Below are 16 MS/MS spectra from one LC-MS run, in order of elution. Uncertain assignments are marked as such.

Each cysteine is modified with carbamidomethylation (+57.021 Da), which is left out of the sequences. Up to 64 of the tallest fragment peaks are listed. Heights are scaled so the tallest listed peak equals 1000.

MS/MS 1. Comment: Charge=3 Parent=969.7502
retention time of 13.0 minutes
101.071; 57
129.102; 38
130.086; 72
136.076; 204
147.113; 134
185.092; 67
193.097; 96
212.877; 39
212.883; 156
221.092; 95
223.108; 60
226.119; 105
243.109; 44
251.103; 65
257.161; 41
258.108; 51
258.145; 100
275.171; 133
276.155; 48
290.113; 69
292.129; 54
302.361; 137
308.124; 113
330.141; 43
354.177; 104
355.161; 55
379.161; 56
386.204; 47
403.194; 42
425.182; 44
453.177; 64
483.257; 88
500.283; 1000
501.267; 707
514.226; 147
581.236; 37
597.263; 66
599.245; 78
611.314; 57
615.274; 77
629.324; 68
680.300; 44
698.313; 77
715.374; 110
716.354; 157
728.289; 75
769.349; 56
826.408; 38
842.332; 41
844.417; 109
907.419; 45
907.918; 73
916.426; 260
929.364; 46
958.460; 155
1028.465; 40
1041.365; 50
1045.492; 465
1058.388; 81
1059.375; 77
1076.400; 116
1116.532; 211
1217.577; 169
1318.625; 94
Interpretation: GYSYQENSM(+15.99)PSSGGQTTASNQSQPQ(+0.98)QK - 55%; else GYSYQENSM(+15.99)PSSGGQTTASNQSQ(+0.98)PQQK - 35%
These differ only in where the modification sits.
Peak identities (top candidate):
147.113: y1
275.171: y2
501.267: y4
629.324: y5
716.354: y6
844.417: y7
958.460: y8
1045.492: y9
1116.532: y10
1217.577: y11
1318.625: y12
916.426: y18^2
221.092: b2
308.124: b3
599.245: b5
728.289: b6
842.332: b7
929.364: b8
1076.400: b9
129.102: y1-H2O
130.086: y1-NH3
257.161: y2-H2O
258.145: y2-NH3
386.204: y3-H2O
483.257: y4-H2O
826.408: y7-H2O
1028.465: y9-NH3
907.419: y18-H2O^2
907.918: y18-NH3^2
290.113: b3-H2O
453.177: b4-H2O
581.236: b5-H2O
1058.388: b9-H2O
1059.375: b9-NH3
193.097: a2
185.092: int. PS
223.108: int. YS-CO
226.119: int. QP
243.109: int. NQ
251.103: int. YS
258.108: int. QE
292.129: int. YQ
330.141: int. SNQ
355.161: int. QPQ(+0.98)
379.161: int. SYQ
514.226: int. PSSGGQ
101.071: immonium Q
136.076: immonium Y

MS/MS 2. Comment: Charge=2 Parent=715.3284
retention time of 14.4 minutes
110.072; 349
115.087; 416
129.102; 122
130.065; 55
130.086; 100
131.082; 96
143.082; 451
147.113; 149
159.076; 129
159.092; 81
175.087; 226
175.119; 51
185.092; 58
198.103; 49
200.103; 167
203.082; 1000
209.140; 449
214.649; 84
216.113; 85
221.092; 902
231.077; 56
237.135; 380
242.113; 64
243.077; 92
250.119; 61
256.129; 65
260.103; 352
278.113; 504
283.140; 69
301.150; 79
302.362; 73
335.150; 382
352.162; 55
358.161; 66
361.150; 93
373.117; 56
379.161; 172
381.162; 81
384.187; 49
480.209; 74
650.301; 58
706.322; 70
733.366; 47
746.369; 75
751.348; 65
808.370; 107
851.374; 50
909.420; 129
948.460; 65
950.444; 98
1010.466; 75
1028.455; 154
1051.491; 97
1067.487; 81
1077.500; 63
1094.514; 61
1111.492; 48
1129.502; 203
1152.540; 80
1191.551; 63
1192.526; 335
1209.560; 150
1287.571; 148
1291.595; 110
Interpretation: HVDENTALVDCR isolated at M+1 - 90%
Peak identities:
175.119: y1
335.150: y2
733.366: y6
948.460: y8
1077.500: y9
1192.526: y10
1291.595: y11
237.135: b2
352.162: b3
1094.514: b10
209.140: a2
706.322: parent-NH3^2
110.072: immonium H

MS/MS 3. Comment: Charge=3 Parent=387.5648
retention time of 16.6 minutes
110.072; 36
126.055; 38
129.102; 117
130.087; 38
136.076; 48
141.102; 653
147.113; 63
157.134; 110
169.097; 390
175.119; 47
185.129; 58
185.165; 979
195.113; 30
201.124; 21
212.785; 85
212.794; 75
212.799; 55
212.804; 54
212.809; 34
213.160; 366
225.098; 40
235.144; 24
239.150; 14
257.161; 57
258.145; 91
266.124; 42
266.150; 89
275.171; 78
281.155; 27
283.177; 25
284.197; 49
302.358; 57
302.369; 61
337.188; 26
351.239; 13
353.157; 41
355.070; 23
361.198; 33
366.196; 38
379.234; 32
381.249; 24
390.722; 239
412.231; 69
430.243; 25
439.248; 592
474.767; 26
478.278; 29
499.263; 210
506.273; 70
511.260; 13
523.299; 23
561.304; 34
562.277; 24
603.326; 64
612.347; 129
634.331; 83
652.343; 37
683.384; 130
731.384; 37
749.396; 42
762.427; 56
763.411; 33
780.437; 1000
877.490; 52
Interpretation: VLAPPAISHQK - 50%; else VLAPPALSHQK - 50%
These differ only by I and L, which have the same mass.
Peak identities (top candidate):
147.113: y1
275.171: y2
412.231: y3
499.263: y4
612.347: y5
683.384: y6
780.437: y7
390.722: y7^2
877.490: y8
439.248: y8^2
474.767: y9^2
213.160: b2
284.197: b3
381.249: b4
129.102: y1-H2O
130.087: y1-NH3
257.161: y2-H2O
258.145: y2-NH3
762.427: y7-H2O
763.411: y7-NH3
430.243: y8-H2O^2
185.165: a2
141.102: int. AP-CO
157.134: int. LA-CO
169.097: int. AP
185.129: int. LA
195.113: int. PP
201.124: int. IS
225.098: int. SH
266.124: int. HQ
266.150: int. APP
337.188: int. APPA
353.157: int. SHQ
379.234: int. LAPP
506.273: int. PAISH
603.326: int. PPAISH
634.331: int. PAISHQ
110.072: immonium H

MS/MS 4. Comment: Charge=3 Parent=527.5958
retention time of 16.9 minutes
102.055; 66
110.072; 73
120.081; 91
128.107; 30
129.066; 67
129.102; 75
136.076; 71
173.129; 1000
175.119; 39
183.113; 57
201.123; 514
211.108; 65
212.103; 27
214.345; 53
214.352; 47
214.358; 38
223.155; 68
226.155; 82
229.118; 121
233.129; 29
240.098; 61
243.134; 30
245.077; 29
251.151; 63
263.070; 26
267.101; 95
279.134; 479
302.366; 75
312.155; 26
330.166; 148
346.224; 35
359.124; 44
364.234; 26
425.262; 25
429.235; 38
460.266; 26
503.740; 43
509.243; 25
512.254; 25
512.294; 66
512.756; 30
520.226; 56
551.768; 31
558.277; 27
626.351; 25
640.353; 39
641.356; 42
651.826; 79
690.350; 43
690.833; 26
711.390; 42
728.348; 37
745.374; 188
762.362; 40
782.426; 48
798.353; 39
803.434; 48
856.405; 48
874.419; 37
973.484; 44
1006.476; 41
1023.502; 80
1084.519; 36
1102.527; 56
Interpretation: SLEVEPKPHGNNPY - 80%
Peak identities:
279.134: y2
798.353: y7
1023.502: y9
512.254: y9^2
690.833: y12^2
201.123: b2
330.166: b3
429.235: b4
558.277: b5
651.826: b12^2
1006.476: y9-NH3
503.740: y9-NH3^2
183.113: b2-H2O
312.155: b3-H2O
173.129: a2
211.108: int. EV-H2O
212.103: int. NP
226.155: int. PK
229.118: int. EV
243.134: int. LE
460.266: int. PKPH
520.226: int. PHGNN
102.055: immonium E
110.072: immonium H
136.076: immonium Y
512.756: y9^2 13C

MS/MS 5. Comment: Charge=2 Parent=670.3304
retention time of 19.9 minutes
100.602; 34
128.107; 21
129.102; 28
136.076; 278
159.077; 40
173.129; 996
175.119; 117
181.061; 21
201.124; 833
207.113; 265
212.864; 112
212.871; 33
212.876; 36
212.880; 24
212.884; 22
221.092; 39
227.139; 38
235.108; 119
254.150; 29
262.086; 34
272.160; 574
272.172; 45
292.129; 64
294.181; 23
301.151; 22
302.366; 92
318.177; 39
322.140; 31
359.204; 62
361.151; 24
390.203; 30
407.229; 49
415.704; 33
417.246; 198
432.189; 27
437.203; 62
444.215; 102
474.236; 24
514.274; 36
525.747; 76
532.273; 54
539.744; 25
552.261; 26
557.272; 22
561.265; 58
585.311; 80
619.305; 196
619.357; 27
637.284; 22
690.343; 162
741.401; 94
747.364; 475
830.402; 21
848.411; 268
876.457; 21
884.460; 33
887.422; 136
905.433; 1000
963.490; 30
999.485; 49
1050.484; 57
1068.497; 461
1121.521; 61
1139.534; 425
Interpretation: SIAYGTGASDVE(+14.02)R - 90%
Peak identities:
175.119: y1
318.177: y2
417.246: y3
532.273: y4
619.305: y5
690.343: y6
747.364: y7
848.411: y8
905.433: y9
1068.497: y10
1139.534: y11
201.124: b2
272.160: b3
301.151: y2-NH3
830.402: y8-H2O
415.704: y8-H2O^2
887.422: y9-H2O
444.215: y9-H2O^2
1050.484: y10-H2O
525.747: y10-H2O^2
1121.521: y11-H2O
561.265: y11-H2O^2
254.150: b3-H2O
474.236: b5-H2O
173.129: a2
159.077: int. GT
207.113: int. AY-CO
221.092: int. YG
235.108: int. AY
292.129: int. AYG
322.140: int. YGT
136.076: immonium Y

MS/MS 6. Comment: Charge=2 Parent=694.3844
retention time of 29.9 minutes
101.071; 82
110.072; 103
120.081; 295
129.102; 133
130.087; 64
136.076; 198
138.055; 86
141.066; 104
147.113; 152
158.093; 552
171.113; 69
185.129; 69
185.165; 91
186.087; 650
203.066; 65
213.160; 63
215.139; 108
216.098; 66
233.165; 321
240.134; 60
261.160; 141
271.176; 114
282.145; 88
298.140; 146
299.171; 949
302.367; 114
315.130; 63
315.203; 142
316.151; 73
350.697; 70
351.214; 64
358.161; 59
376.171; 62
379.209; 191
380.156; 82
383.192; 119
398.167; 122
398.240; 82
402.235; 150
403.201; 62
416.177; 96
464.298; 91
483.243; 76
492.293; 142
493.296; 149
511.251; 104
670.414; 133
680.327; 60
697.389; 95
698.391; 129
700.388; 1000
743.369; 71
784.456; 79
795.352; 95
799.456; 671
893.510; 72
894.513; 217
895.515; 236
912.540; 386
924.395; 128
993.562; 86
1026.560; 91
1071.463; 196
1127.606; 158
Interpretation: IFTGNANPELALK - 85%
Peak identities:
147.113: y1
670.414: y6
784.456: y7
1026.560: y10
1127.606: y11
261.160: b2
129.102: y1-H2O
130.087: y1-NH3
233.165: a2
120.081: immonium F

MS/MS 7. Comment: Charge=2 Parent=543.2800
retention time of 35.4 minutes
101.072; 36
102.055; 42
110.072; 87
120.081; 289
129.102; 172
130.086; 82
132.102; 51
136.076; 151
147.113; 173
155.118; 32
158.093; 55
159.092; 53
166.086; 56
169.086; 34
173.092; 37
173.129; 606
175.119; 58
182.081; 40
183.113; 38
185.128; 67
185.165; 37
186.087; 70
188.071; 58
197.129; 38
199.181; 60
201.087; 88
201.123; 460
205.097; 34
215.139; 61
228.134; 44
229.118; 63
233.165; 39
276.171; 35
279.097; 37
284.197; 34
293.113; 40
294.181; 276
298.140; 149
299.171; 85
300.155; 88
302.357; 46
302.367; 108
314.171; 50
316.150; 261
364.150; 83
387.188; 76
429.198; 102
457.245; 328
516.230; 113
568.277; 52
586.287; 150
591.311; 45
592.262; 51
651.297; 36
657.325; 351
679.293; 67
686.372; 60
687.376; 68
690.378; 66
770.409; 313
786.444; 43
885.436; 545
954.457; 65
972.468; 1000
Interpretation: ISDLAQ(+0.98)YFK - 99%
Peak identities:
147.113: y1
294.181: y2
457.245: y3
586.287: y4
657.325: y5
770.409: y6
885.436: y7
972.468: y8
201.123: b2
316.150: b3
129.102: y1-H2O
130.086: y1-NH3
276.171: y2-H2O
568.277: y4-H2O
954.457: y8-H2O
183.113: b2-H2O
298.140: b3-H2O
173.129: a2
173.092: int. AQ(+0.98)-CO
185.128: int. LA
201.087: int. AQ(+0.98)
229.118: int. DL
293.113: int. Q(+0.98)Y
300.155: int. DLA
314.171: int. LAQ(+0.98)
364.150: int. AQ(+0.98)Y
387.188: int. SDLA
429.198: int. DLAQ(+0.98)
120.081: immonium F
136.076: immonium Y

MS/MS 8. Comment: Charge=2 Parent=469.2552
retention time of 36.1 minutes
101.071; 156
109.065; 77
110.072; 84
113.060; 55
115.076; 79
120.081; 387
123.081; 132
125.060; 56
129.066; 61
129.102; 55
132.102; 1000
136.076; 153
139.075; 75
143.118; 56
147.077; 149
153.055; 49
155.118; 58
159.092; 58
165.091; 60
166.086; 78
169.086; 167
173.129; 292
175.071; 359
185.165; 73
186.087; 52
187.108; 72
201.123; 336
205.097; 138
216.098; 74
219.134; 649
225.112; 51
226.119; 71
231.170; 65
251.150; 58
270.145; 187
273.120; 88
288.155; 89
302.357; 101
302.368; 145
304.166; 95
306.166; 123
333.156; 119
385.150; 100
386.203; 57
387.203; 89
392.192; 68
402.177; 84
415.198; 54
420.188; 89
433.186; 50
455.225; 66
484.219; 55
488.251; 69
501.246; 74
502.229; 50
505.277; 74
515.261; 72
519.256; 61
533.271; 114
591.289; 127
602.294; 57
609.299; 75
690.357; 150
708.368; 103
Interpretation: LSQGFVSSL - 99%
Peak identities:
132.102: y1
219.134: y2
306.166: y3
201.123: b2
386.203: b4
533.271: b5
288.155: y3-H2O
515.261: b5-H2O
173.129: a2
505.277: a5
273.120: int. SQG
304.166: int. GFV
333.156: int. QGF
420.188: int. SQGF
101.071: immonium Q
120.081: immonium F

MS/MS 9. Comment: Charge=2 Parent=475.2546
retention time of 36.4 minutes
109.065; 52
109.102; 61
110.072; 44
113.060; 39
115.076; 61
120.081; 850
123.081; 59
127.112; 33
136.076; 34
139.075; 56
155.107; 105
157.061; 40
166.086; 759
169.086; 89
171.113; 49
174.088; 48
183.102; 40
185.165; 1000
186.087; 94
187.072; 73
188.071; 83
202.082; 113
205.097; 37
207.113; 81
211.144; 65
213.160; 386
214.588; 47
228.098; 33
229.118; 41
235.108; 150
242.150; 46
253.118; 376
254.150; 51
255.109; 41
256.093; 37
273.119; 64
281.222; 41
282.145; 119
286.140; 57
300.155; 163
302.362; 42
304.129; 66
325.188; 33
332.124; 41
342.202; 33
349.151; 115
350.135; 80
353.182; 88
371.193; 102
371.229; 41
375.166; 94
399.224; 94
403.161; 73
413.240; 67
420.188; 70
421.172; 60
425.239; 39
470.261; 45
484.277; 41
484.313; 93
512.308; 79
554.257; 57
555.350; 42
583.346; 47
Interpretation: LVEGLANSF - 99%
Peak identities:
166.086: y1
253.118: y2
213.160: b2
342.202: b3
399.224: b4
512.308: b5
583.346: b6
235.108: y2-H2O
349.151: y3-H2O
350.135: y3-NH3
420.188: y4-H2O
421.172: y4-NH3
185.165: a2
371.229: a4
484.313: a5
555.350: a6
171.113: int. GL
174.088: int. NS-CO
186.087: int. AN
187.072: int. EG
202.082: int. NS
229.118: int. VE
242.150: int. GLA
255.109: int. ANS-H2O
273.119: int. ANS
282.145: int. EGL-H2O
286.140: int. VEG
300.155: int. EGL
371.193: int. EGLA
120.081: immonium F

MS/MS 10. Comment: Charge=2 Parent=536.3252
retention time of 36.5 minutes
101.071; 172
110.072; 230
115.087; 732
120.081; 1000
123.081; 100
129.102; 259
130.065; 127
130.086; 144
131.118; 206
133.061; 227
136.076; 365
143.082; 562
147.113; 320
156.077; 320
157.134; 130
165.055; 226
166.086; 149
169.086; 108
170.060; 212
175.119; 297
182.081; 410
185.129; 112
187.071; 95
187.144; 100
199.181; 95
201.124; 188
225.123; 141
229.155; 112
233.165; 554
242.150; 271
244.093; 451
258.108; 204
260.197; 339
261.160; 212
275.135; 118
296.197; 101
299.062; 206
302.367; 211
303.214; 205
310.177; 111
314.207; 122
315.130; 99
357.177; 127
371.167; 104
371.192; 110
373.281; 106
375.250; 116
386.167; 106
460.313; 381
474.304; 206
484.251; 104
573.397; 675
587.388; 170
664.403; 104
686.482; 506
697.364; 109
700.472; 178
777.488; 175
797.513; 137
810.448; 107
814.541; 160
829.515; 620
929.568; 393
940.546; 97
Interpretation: AAN(+0.98)QIISILK - 99%
Peak identities:
147.113: y1
260.197: y2
373.281: y3
460.313: y4
573.397: y5
686.482: y6
814.541: y7
929.568: y8
143.082: b2
258.108: b3
386.167: b4
129.102: y1-H2O
130.086: y1-NH3
797.513: y7-NH3
115.087: a2
296.197: int. IIS-H2O
314.207: int. IIS
315.130: int. AN(+0.98)Q
357.177: int. N(+0.98)QI
101.071: immonium Q

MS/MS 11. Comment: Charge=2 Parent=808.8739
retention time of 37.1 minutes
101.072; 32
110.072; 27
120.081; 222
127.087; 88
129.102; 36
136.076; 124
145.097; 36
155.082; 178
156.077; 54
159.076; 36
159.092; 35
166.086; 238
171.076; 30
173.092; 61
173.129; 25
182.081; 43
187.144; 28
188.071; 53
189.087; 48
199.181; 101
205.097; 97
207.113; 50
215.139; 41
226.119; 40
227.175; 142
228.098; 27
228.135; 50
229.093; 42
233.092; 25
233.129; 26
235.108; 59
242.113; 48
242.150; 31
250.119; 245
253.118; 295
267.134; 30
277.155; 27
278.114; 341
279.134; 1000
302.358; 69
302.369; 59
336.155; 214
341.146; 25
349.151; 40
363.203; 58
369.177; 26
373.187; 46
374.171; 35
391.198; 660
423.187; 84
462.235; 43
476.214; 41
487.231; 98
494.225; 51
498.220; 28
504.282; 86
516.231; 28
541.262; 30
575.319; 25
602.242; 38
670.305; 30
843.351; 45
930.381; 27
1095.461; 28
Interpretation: NYLIAGTEQDTGTSF - 85%
Peak identities:
166.086: y1
253.118: y2
278.114: b2
391.198: b3
504.282: b4
575.319: b5
235.108: y2-H2O
336.155: y3-H2O
494.225: y5-H2O
1095.461: y11-H2O
373.187: b3-H2O
374.171: b3-NH3
250.119: a2
363.203: a3
159.076: int. GT
171.076: int. TS-H2O
189.087: int. TS
199.181: int. LI-CO
227.175: int. LI
242.150: int. IAG
277.155: int. YL
101.072: immonium Q
120.081: immonium F
136.076: immonium Y

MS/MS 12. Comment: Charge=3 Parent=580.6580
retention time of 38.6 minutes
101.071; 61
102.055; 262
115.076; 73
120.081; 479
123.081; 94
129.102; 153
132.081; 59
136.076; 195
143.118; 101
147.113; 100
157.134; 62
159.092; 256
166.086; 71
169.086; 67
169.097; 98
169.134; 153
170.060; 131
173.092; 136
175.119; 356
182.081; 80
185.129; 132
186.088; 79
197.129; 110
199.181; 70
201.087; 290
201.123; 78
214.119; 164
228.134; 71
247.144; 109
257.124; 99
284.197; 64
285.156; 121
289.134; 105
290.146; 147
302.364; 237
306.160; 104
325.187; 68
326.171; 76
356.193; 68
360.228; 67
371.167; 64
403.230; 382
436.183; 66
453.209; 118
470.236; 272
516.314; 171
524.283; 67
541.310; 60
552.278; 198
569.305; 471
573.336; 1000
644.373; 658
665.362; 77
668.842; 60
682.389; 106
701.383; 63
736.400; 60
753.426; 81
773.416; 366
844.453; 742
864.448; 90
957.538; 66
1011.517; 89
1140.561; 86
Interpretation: EVPAGIN(+0.98)ATIKELLDR - 40%
Peak identities:
175.119: y1
290.146: y2
403.230: y3
516.314: y4
326.171: b3
102.055: a1
201.123: a2

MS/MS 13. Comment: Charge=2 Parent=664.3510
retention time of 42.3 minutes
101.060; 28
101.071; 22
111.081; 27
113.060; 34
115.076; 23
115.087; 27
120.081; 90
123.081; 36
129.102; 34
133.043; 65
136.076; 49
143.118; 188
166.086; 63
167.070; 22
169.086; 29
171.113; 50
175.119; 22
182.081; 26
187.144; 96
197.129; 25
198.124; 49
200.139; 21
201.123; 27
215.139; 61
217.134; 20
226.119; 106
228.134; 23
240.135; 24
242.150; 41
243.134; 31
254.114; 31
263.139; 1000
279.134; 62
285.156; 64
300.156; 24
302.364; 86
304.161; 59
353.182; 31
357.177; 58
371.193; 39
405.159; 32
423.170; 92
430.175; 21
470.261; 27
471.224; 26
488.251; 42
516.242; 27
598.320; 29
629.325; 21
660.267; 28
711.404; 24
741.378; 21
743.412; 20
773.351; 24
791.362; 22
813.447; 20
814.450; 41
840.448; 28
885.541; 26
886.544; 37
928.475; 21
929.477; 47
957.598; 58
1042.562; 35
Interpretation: AVADIQLEPQPF - 99%
Peak identities:
166.086: y1
263.139: y2
488.251: y4
171.113: b2
242.150: b3
357.177: b4
470.261: b5
598.320: b6
711.404: b7
840.448: b8
471.224: y4-NH3
143.118: a2
198.124: int. PQ-CO
215.139: int. LE-CO
226.119: int. PQ
243.134: int. LE
300.156: int. ADI
353.182: int. QLE-H2O
371.193: int. QLE
101.071: immonium Q
120.081: immonium F

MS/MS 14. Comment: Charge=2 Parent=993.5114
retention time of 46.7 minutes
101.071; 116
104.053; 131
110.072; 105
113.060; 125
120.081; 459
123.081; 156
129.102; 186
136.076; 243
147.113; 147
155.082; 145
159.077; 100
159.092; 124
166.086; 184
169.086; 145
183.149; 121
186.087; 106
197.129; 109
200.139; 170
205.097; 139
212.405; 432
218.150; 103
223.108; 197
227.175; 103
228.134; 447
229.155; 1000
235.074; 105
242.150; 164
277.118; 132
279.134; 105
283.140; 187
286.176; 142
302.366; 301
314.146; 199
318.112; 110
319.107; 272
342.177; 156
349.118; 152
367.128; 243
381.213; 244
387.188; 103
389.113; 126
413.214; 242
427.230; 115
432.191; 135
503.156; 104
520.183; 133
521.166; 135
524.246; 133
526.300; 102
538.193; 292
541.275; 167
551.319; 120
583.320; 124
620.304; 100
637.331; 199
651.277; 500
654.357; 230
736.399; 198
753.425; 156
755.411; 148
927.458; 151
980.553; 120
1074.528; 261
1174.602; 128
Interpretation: NLNAQIVNLNQIIGNM(+15.99)SN - 99%
Peak identities:
367.128: y3
538.193: y5
651.277: y6
228.134: b2
342.177: b3
413.214: b4
541.275: b5
654.357: b6
753.425: b7
980.553: b9
349.118: y3-H2O
520.183: y5-H2O
521.166: y5-NH3
524.246: b5-NH3
637.331: b6-NH3
736.399: b7-NH3
200.139: a2
314.146: int. NAQ
319.107: int. GNM(+15.99)
427.230: int. LNAQ
432.191: int. IGNM(+15.99)
101.071: immonium Q
104.053: immonium M

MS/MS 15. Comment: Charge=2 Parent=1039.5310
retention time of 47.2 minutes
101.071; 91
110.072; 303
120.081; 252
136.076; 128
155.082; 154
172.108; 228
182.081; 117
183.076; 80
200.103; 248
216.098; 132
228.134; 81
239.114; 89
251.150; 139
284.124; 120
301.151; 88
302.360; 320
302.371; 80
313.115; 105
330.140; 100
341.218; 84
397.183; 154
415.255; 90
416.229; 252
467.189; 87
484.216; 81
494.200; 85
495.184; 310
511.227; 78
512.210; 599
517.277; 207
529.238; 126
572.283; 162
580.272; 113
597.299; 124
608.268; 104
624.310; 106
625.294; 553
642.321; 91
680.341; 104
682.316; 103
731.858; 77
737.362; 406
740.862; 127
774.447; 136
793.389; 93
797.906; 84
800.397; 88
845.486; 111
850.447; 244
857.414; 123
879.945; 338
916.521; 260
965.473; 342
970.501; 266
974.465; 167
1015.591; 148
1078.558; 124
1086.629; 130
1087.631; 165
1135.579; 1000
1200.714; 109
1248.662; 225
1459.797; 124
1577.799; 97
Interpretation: GVGPFCGSDLAVAAGTTLLNR isolated at M+2 - 90%
Peak identities:
774.447: y7
845.486: y8
916.521: y9
1015.591: y10
1086.629: y11
120.081: immonium F
1087.631: y11 13C

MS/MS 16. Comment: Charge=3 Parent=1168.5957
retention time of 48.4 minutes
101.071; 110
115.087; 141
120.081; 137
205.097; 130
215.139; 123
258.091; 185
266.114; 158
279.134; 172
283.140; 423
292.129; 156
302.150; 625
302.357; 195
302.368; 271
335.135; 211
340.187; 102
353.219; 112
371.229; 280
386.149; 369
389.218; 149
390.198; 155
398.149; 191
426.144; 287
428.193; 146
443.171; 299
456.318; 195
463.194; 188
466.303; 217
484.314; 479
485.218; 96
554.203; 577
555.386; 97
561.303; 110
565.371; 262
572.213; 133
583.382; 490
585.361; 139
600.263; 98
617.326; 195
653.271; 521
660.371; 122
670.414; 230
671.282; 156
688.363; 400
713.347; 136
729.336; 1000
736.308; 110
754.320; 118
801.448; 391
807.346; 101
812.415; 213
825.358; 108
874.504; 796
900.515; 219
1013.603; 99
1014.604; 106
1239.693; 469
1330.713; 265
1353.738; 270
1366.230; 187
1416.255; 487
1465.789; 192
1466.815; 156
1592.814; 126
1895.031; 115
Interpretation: EGPCQVTAGDIQLTHGQ(+0.98)EIINPELVIANLNEK isolated at M+2 - 65%; else EGPCQVTAGDIQ(+0.98)LTHGQEIINPELVIANLNEK isolated at M+2 - 20%
Peak identities (top candidate):
390.198: y3
617.326: y5
688.363: y6
801.448: y7
900.515: y8
1013.603: y9
1239.693: y11
1353.738: y12
1466.815: y13
1416.255: y26^2
1465.789: y27^2
572.213: b5
671.282: b6
266.114: b3-H2O
426.144: b4-H2O
554.203: b5-H2O
653.271: b6-H2O
754.320: b7-H2O
825.358: b8-H2O
340.187: int. PEL
386.149: int. PCQ
443.171: int. GPCQ
485.218: int. PCQV
101.071: immonium Q
1014.604: y9 13C

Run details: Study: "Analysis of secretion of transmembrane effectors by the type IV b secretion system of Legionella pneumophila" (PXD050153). Material from Legionella pneumophila was analysed. Proteins were proteolysed with trypsin. Instrument: Q Exactive (fragmentation by HCD).